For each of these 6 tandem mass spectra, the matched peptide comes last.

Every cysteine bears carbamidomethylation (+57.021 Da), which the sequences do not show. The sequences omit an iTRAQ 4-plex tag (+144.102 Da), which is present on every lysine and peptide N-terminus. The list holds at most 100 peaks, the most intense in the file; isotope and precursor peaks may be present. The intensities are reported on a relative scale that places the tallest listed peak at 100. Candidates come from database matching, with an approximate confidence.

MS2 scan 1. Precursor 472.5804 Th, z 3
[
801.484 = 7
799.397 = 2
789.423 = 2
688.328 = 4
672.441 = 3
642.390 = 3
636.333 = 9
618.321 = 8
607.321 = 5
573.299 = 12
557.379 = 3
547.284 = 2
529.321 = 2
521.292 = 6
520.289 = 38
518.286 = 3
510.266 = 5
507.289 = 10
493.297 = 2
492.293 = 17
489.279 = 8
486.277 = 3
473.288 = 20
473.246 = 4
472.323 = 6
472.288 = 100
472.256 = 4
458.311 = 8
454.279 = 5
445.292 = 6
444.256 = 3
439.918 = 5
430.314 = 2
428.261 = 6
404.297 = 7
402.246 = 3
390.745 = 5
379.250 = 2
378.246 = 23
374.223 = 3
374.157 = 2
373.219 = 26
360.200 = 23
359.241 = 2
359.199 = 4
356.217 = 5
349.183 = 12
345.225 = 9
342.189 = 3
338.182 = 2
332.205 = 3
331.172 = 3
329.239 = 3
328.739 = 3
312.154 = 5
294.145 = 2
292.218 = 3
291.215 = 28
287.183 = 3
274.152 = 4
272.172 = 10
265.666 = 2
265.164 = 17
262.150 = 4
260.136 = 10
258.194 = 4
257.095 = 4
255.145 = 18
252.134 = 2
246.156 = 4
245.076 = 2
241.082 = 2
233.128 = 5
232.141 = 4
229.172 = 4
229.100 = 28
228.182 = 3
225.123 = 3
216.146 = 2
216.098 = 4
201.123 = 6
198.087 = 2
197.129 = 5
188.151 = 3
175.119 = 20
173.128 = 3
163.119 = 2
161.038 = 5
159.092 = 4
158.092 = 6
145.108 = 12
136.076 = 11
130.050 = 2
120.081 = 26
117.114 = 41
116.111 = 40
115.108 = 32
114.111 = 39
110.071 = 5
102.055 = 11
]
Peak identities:
291.22	y1
378.25	y2
507.29	y3
636.33	y4
799.40	y5
260.14	b1
373.22	b2
520.29	b3
489.28	y3-H2O
618.32	y4-H2O
232.14	a1
345.23	a2
492.29	a3
102.06	E immonium
120.08	F immonium
136.08	Y immonium
145.11	intact tag
114.11	tag reporter
115.11	tag reporter
116.11	tag reporter
117.11	tag reporter
292.22	y1 iso1
374.22	b2 iso1
379.25	y2 iso1
493.30	a3 iso1
521.29	b3 iso1
Likeliest peptide: DLFPYEESK
Confidence: near certain
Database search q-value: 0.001

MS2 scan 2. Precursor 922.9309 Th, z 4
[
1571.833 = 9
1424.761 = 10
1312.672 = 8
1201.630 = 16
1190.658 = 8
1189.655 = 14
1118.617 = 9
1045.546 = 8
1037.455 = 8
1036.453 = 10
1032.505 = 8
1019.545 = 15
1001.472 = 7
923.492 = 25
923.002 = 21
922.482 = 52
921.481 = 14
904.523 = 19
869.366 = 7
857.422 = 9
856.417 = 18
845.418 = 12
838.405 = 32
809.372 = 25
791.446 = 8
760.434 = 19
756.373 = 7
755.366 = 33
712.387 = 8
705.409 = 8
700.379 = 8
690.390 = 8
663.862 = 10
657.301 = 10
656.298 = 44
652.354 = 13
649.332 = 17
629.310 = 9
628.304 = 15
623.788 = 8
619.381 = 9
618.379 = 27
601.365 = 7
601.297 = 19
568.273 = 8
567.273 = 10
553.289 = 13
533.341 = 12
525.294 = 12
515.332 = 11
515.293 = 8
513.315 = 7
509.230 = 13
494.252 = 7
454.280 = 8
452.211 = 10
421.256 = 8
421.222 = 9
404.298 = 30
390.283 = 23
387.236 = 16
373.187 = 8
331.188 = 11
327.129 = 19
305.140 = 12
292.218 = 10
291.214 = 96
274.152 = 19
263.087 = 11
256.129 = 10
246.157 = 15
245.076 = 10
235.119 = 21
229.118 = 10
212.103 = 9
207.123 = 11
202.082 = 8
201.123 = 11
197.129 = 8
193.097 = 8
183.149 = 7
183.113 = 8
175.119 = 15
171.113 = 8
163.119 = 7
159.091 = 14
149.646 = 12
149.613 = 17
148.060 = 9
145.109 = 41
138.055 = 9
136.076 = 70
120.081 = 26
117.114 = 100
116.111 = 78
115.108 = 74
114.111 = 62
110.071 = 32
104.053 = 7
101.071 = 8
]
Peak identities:
291.21	y1
404.30	y2
533.34	y3
904.52	y7
1019.55	y8
1118.62	y9
1189.66	y10
663.86	y11 2+
712.39	y12 2+
305.14	b1
452.21	b2
509.23	b3
656.30	b4
755.37	b5
856.42	b6
515.33	y3-H2O
838.41	b6-H2O
1001.47	b7-H2O
628.30	a4
256.13	internal-ASP
104.05	M immonium
110.07	H immonium
120.08	F immonium
136.08	Y immonium
145.11	intact tag
114.11	tag reporter
115.11	tag reporter
116.11	tag reporter
117.11	tag reporter
292.22	y1 iso1
629.31	a4 iso1
657.30	b4 iso1
756.37	b5 iso1
857.42	b6 iso1
1190.66	y10 iso1
Likeliest peptide: CFGFVTYSNVEEADAAMAASPHAVDGNTVELK
Confidence: very likely
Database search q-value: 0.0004

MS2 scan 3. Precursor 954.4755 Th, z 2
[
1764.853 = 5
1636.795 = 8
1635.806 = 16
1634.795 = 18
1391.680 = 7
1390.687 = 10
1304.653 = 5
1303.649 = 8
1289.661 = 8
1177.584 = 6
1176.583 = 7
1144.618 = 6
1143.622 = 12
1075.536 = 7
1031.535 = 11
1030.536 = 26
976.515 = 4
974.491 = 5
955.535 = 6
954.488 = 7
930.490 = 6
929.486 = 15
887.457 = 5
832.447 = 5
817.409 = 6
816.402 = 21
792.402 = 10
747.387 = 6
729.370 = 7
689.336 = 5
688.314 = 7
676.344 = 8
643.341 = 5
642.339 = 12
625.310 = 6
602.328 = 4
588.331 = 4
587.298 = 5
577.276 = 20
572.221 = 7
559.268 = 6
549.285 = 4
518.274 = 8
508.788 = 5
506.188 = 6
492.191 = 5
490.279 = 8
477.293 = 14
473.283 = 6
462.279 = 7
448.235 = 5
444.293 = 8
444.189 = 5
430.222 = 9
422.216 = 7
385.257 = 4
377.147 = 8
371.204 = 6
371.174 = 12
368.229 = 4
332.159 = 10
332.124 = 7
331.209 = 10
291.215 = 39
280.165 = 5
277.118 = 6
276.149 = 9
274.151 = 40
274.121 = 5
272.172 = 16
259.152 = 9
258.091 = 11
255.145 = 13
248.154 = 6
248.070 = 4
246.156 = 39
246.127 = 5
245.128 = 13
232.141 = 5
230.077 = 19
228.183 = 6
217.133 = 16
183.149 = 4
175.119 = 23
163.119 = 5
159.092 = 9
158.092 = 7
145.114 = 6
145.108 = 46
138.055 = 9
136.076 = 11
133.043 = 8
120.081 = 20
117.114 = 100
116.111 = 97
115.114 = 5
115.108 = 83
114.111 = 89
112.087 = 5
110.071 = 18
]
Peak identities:
175.12	y1
272.17	y2
385.26	y3
642.34	y5
729.37	y6
816.40	y7
929.49	y8
1030.54	y9
1143.62	y10
1303.65	y11
1390.69	y12
1634.80	y14
274.15	b1
371.20	b2
518.27	b3
158.09	y1-NH3
255.15	y2-NH3
368.23	y3-NH3
625.31	y5-NH3
587.30	b4-H2O
246.16	a1
490.28	a3
332.16	internal-PFS
371.17	internal-PCL
492.19	internal-PFSC
112.09	R-NH3 immonium
120.08	F immonium
133.04	C(cam) immonium
145.11	intact tag
114.11	tag reporter
115.11	tag reporter
115.11	tag reporter
116.11	tag reporter
117.11	tag reporter
643.34	y5 iso1
817.41	y7 iso1
930.49	y8 iso1
1031.54	y9 iso1
1144.62	y10 iso1
1304.65	y11 iso1
1391.68	y12 iso1
1635.81	y14 iso1
Likeliest peptide: EPFSCLTISSPCLPR
Confidence: near certain
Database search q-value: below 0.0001

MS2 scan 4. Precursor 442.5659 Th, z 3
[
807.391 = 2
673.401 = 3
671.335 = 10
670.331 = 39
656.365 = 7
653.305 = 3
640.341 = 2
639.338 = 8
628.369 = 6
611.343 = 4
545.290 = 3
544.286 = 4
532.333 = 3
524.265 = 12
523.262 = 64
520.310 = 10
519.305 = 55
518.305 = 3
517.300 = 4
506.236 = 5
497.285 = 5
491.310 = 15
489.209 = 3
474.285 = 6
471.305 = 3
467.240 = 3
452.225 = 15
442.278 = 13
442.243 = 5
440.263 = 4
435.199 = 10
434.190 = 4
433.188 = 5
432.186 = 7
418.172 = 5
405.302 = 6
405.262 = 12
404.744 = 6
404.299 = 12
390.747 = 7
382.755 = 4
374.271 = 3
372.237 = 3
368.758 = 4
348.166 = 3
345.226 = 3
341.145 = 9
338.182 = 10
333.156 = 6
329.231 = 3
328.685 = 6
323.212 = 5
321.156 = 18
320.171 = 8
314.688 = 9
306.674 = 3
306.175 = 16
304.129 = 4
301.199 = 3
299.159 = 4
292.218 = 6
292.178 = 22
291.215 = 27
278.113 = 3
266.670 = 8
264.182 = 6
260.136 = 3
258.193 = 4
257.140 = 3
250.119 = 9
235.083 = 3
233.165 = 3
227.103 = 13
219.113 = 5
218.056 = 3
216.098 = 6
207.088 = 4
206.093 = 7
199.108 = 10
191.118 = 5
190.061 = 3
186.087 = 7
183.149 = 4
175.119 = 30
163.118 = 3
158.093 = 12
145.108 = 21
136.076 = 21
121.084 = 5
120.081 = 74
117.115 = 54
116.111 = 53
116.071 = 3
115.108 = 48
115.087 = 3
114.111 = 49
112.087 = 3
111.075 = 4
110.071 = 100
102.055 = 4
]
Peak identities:
175.12	y1
338.18	y2
452.23	y3
523.26	y4
670.33	y5
807.39	y6
292.18	b1
405.26	b2
519.31	b3
656.37	b4
328.69	b4 2+
158.09	y1-NH3
321.16	y2-NH3
435.20	y3-NH3
506.24	y4-NH3
653.31	y5-NH3
639.34	b4-NH3
320.17	b4-NH3 2+
264.18	a1
491.31	a3
628.37	a4
186.09	internal-AN
191.12	internal-FA-CO
219.11	internal-FA
250.12	internal-NY-CO
278.11	internal-NY
333.16	internal-FAN
110.07	H immonium
112.09	R-NH3 immonium
120.08	F immonium
136.08	Y immonium
145.11	intact tag
114.11	tag reporter
115.11	tag reporter
116.11	tag reporter
117.12	tag reporter
111.08	H immonium iso1
121.08	F immonium iso1
520.31	b3 iso1
524.27	y4 iso1
640.34	b4-NH3 iso1
671.34	y5 iso1
Likeliest peptide: FLNHFANYR
Confidence: near certain
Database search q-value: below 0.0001

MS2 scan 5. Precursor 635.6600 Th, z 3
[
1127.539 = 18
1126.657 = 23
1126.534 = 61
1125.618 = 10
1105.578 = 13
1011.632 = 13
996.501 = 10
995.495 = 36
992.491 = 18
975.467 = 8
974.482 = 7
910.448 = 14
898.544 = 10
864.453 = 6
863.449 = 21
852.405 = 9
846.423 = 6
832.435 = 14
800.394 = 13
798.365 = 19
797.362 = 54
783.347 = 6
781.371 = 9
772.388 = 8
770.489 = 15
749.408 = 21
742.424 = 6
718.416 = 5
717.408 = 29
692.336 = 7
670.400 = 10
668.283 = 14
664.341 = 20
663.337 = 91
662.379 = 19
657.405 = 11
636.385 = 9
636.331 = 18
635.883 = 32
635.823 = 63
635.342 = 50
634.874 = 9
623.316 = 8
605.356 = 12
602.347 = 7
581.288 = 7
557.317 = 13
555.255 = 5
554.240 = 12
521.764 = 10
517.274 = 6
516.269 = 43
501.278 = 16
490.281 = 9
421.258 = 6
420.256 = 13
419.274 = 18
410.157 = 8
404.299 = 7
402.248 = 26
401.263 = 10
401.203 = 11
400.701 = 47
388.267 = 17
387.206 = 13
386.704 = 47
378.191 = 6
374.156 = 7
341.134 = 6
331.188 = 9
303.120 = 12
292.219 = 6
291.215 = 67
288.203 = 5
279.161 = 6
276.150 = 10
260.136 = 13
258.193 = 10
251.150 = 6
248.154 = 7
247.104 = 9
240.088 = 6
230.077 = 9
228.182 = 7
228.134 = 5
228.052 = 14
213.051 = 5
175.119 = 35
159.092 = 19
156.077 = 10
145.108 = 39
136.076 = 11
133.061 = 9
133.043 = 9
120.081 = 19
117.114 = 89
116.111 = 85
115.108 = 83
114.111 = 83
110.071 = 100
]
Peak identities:
291.22	y1
419.27	y2
605.36	y3
662.38	y4
749.41	y5
863.45	y6
992.49	y7
1105.58	y8
331.19	b1
516.27	b3
663.34	b4
800.39	b5
400.70	b5 2+
521.76	b7 2+
401.26	y2-H2O
402.25	y2-NH3
846.42	y6-NH3
974.48	y7-H2O
975.47	y7-NH3
635.34	a4
251.15	internal-HL
110.07	H immonium
120.08	F immonium
159.09	W immonium
145.11	intact tag
114.11	tag reporter
115.11	tag reporter
116.11	tag reporter
117.11	tag reporter
292.22	y1 iso1
401.20	b5 2+ iso1
517.27	b3 iso1
664.34	b4 iso1
864.45	y6 iso1
Likeliest peptide: WANFHLENSGWQK
Confidence: near certain
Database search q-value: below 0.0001

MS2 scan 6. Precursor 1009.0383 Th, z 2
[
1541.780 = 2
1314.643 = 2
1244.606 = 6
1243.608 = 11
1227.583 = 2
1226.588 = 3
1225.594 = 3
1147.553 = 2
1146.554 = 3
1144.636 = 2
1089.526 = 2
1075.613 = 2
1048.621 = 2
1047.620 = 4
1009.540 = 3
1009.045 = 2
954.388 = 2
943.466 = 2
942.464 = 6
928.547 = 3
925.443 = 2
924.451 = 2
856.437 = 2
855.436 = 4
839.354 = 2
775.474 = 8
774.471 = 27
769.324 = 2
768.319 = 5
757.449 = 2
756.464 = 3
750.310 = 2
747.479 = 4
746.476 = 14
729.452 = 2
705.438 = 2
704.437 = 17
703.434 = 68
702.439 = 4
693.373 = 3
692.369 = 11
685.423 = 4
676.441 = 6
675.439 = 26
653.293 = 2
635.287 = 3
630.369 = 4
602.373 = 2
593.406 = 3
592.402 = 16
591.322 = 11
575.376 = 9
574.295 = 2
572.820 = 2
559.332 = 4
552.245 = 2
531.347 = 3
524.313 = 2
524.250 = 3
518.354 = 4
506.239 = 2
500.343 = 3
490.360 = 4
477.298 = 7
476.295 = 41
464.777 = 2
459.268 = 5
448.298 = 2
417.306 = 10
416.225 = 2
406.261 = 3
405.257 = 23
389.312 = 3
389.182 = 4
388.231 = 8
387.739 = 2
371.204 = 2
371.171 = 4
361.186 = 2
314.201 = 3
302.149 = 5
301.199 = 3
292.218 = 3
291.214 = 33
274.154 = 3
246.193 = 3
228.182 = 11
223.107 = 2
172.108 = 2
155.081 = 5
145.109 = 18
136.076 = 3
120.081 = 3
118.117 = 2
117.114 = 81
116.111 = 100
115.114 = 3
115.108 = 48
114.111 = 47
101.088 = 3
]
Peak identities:
291.21	y1
405.26	y2
476.30	y3
591.32	y4
692.37	y5
855.44	y6
942.46	y7
1089.53	y8
1146.55	y9
1243.61	y10
1314.64	y11
417.31	b1
518.35	b2
575.38	b3
703.43	b4
774.47	b5
928.55	b7
464.78	b7 2+
1075.61	b8
1541.78	b12
388.23	y2-NH3
459.27	y3-NH3
574.30	y4-NH3
924.45	y7-H2O
925.44	y7-NH3
1225.59	y10-H2O
1226.59	y10-NH3
500.34	b2-H2O
685.42	b4-H2O
756.46	b5-H2O
757.45	b5-NH3
1144.64	b9-H2O
572.82	b9-H2O 2+
389.31	a1
490.36	a2
675.44	a4
746.48	a5
1047.62	a8
1009.05	precursor 2+
155.08	internal-PG
302.15	internal-PGF
389.18	internal-PGFS
552.25	internal-PGFSY
653.29	internal-PGFSYT
120.08	F immonium
136.08	Y immonium
145.11	intact tag
114.11	tag reporter
115.11	tag reporter
115.11	tag reporter
116.11	tag reporter
117.11	tag reporter
118.12	tag reporter iso1
292.22	y1 iso1
406.26	y2 iso1
477.30	y3 iso1
676.44	a4 iso1
693.37	y5 iso1
704.44	b4 iso1
705.44	b4 iso2
747.48	a5 iso1
775.47	b5 iso1
856.44	y6 iso1
943.47	y7 iso1
1009.54	precursor 2+ iso1
1048.62	a8 iso1
1147.55	y9 iso1
1227.58	y10-NH3 iso1
1244.61	y10 iso1
Likeliest peptide: KTGQAPGFSYTDANK
Confidence: near certain
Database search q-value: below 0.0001

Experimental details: Sample from Mus musculus. The sample: material: sperm; itraq mix: Cmtm4 knockout and wild type. The peptides result from digestion with trypsin. Spectra were acquired on Q Exactive.